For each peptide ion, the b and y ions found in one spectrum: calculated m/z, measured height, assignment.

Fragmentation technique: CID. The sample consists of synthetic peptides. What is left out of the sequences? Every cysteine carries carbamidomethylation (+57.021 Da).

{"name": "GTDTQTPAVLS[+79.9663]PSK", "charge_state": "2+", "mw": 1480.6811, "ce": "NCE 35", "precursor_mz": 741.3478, "mass_to_charge": [234.14, 274.10, 331.20, 375.15, 439.72, 490.25, 498.20, 503.21, 554.28, 604.26, 611.28, 662.31, 701.31, 710.35, 712.84, 772.35, 781.39, 871.42, 878.44, 979.49, 984.50, 1107.54, 1208.59, 1323.62, 1335.58], "int": [7, 5, 17, 17, 7, 1, 33, 17, 4, 46, 32, 5, 24, 31, 54, 4, 17, 20, 100, 65, 20, 2, 4, 2, 4], "annotation": ["y2", "b3", "y3", "b4", "y8++", "y9++", "y4", "b5", "y10++", "b6", "y5", "y12++", "b7", "y6", "y13++", "b8", "y7", "b9", "y8", "y9", "b10", "y10", "y11", "y12", "b13"]}

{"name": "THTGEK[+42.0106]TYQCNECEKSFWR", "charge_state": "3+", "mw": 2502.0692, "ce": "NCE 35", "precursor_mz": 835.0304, "mass_to_charge": [239.11, 340.16, 361.20, 506.74, 508.27, 526.23, 571.26, 595.30, 628.28, 681.79, 696.33, 708.30, 723.39, 746.31, 772.32, 797.38, 826.33, 852.44, 853.86, 890.85, 904.38, 960.44, 989.43, 998.41, 1012.47, 1053.95, 1071.95, 1082.46, 1088.50, 1132.99, 1141.51, 1164.99, 1255.55, 1415.58], "int": [4, 2, 1, 2, 3, 1, 1, 8, 2, 1, 3, 5, 5, 3, 3, 4, 8, 2, 4, 1, 9, 2, 14, 1, 4, 4, 2, 86, 3, 100, 3, 1, 2, 2], "annotation": ["b2", "b3", "y2", "y7++", "y3", "b5", "y8++", "y4", "y9++", "b11++", "b6", "y10++", "y5", "b12++", "y11++", "b7", "b13++", "y6", "y12++", "b14++", "y13++", "b8", "y14++", "b16++", "y7", "y15++", "b17++", "y16++", "b9", "y17++", "y8", "b18++", "y9", "y10"]}

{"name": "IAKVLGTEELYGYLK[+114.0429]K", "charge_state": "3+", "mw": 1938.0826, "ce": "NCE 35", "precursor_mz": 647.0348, "mass_to_charge": [313.22, 333.20, 361.71, 389.25, 406.75, 412.29, 443.25, 471.27, 499.79, 502.33, 525.38, 527.81, 564.31, 582.40, 609.34, 628.83, 637.85, 665.40, 679.35, 683.45, 707.86, 719.38, 722.42, 764.41, 775.93, 812.49, 813.94, 877.99, 885.48, 897.00, 913.51, 941.53, 998.57, 1054.61, 1127.61, 1274.70], "int": [4, 1, 3, 15, 2, 6, 27, 12, 7, 23, 12, 14, 6, 3, 51, 31, 12, 30, 1, 4, 17, 4, 100, 11, 3, 5, 17, 18, 49, 28, 8, 23, 5, 17, 1, 1], "annotation": ["b3", "y4++", "y5++", "y2", "b8++", "b4", "y6++", "b9++", "y7++", "y3", "b5", "b10++", "y8++", "b6", "b11++", "y9++", "b12++", "y4", "y10++", "b7", "y11++", "b13++", "y5", "y12++", "b14++", "b8", "y13++", "y14++", "y6", "b15++", "y15++", "b9", "y7", "b10", "y8", "b12"]}

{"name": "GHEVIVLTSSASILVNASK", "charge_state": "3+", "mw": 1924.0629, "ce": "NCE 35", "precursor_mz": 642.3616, "mass_to_charge": [234.14, 305.18, 318.18, 324.13, 372.73, 374.72, 416.25, 419.22, 423.20, 425.25, 451.77, 468.76, 495.28, 512.28, 518.29, 536.28, 538.80, 547.80, 589.32, 591.31, 631.38, 635.35, 645.87, 647.85, 695.40, 704.40, 744.46, 748.44, 751.94, 753.93, 810.95, 831.49, 846.47, 849.48, 866.00, 889.99, 902.53, 934.53, 936.51, 989.56, 1023.55, 1076.59, 1177.64, 1181.62, 1294.70], "int": [6, 8, 1, 1, 1, 4, 5, 52, 2, 11, 7, 3, 3, 5, 84, 4, 50, 13, 17, 36, 89, 5, 1, 30, 33, 100, 39, 13, 2, 57, 24, 61, 37, 8, 6, 34, 15, 2, 2, 8, 1, 4, 3, 4, 4], "annotation": ["y2", "y3", "b6++", "b3", "y7++", "b7++", "y8++", "y4", "b4", "b8++", "y9++", "b9++", "y10++", "b10++", "y5", "b5", "y11++", "b11++", "y12++", "b12++", "y6", "b6", "y13++", "b13++", "y14++", "b14++", "y7", "b7", "y15++", "b15++", "b16++", "y8", "b17++", "b8", "y17++", "b18++", "y9", "y18++", "b9", "y10", "b10", "y11", "y12", "b12", "b13"]}

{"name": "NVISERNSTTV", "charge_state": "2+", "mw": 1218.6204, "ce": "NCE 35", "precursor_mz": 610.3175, "mass_to_charge": [214.12, 219.13, 320.18, 327.20, 407.21, 414.23, 450.73, 501.25, 503.76, 521.26, 543.28, 551.78, 553.30, 677.36, 699.38, 806.40, 813.42, 893.43, 900.45, 1001.50, 1006.52, 1102.55], "int": [27, 21, 6, 37, 2, 6, 2, 7, 52, 10, 78, 44, 6, 13, 11, 14, 9, 93, 20, 58, 100, 3], "annotation": ["b2", "y2", "y3", "b3", "y4", "b4", "b8++", "b9++", "y9++", "y5", "b5", "b10++", "y10++", "y6", "b6", "y7", "b7", "y8", "b8", "b9", "y9", "b10"]}

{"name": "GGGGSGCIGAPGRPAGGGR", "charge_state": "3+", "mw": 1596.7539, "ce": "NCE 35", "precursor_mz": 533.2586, "mass_to_charge": [229.09, 316.13, 364.20, 412.73, 448.25, 476.76, 514.27, 533.18, 542.75, 613.31, 641.83, 646.26, 670.37, 685.34, 703.28, 713.85, 742.36, 774.32], "int": [2, 5, 1, 70, 17, 100, 32, 1, 3, 21, 68, 8, 1, 32, 2, 8, 5, 7], "annotation": ["b4", "b5", "y8++", "y9++", "y10++", "y11++", "y6", "b7", "b13++", "y13++", "y14++", "b8", "y7", "y15++", "b9", "y16++", "y17++", "b10"]}

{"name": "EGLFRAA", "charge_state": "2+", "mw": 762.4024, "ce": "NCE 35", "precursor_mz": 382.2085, "mass_to_charge": [161.09, 289.18, 300.16, 317.19, 337.68, 464.26, 577.35], "int": [15, 8, 5, 100, 2, 27, 2], "annotation": ["y2", "y5++", "b3", "y3", "b6++", "y4", "y5"]}

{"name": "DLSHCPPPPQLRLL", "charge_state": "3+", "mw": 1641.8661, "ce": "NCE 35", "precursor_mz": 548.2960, "mass_to_charge": [201.15, 227.11, 229.12, 245.19, 257.69, 321.72, 355.65, 370.24, 401.29, 404.18, 418.77, 452.70, 453.21, 467.30, 501.23, 514.37, 515.82, 565.26, 595.84, 613.24, 621.80, 642.43, 664.37, 699.85, 707.88, 710.29, 739.48, 756.39, 764.43, 807.35, 836.54, 904.40], "int": [8, 2, 16, 3, 2, 1, 13, 9, 9, 92, 25, 67, 32, 17, 13, 14, 17, 8, 4, 7, 4, 13, 2, 9, 9, 12, 100, 12, 2, 9, 28, 3], "annotation": ["y3++", "b4++", "b2", "y2", "y4++", "y5++", "b6++", "y6++", "y3", "b7++", "y7++", "b8++", "b4", "y8++", "b9++", "y4", "y9++", "b10++", "y10++", "b5", "b11++", "y5", "y11++", "b12++", "y12++", "b6", "y6", "b13++", "y13++", "b7", "y7", "b8"]}

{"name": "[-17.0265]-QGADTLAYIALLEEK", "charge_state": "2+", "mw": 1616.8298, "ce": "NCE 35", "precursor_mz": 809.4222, "mass_to_charge": [240.10, 276.16, 355.12, 405.20, 408.25, 456.17, 489.78, 518.28, 525.30, 569.26, 581.84, 631.37, 632.36, 640.29, 689.88, 702.40, 725.40, 753.91, 815.49, 916.44, 978.55, 987.48, 1049.59, 1100.56, 1162.67, 1213.65, 1263.72, 1342.69, 1471.73], "int": [2, 9, 14, 45, 5, 18, 9, 62, 8, 30, 7, 73, 15, 100, 6, 93, 8, 24, 21, 63, 80, 57, 52, 65, 14, 76, 2, 20, 35], "annotation": ["b3", "y2", "b4", "y3", "y7++", "b5", "y8++", "y4", "y9++", "b6", "y10++", "y5", "y11++", "b7", "y12++", "y6", "y13++", "y14++", "y7", "b9", "y8", "b10", "y9", "b11", "y10", "b12", "y11", "b13", "b14"]}

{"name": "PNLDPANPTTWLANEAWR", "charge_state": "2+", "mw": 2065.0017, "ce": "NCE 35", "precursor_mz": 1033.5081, "mass_to_charge": [325.19, 361.20, 432.24, 440.21, 537.27, 561.28, 573.79, 608.30, 624.31, 675.32, 722.35, 729.86, 746.36, 813.90, 819.40, 859.44, 871.42, 920.45, 927.96, 1021.49, 1045.52, 1146.57, 1207.57, 1247.62, 1320.66, 1344.67, 1391.70, 1458.71, 1505.74, 1529.75, 1626.80, 1634.78, 1741.83, 1854.91, 1891.90], "int": [2, 2, 4, 27, 1, 3, 1, 5, 3, 10, 22, 2, 16, 14, 2, 16, 3, 4, 3, 3, 18, 10, 2, 5, 3, 100, 3, 16, 2, 2, 61, 1, 7, 1, 2], "annotation": ["b3", "y2", "y3", "b4", "b5", "y4", "y9++", "b6", "y10++", "y5", "b7", "y12++", "y6", "y14++", "b8", "y7", "y15++", "b9", "y16++", "b10", "y8", "y9", "b11", "y10", "b12", "y11", "b13", "y12", "b14", "y13", "y14", "b15", "y15", "y16", "b17"]}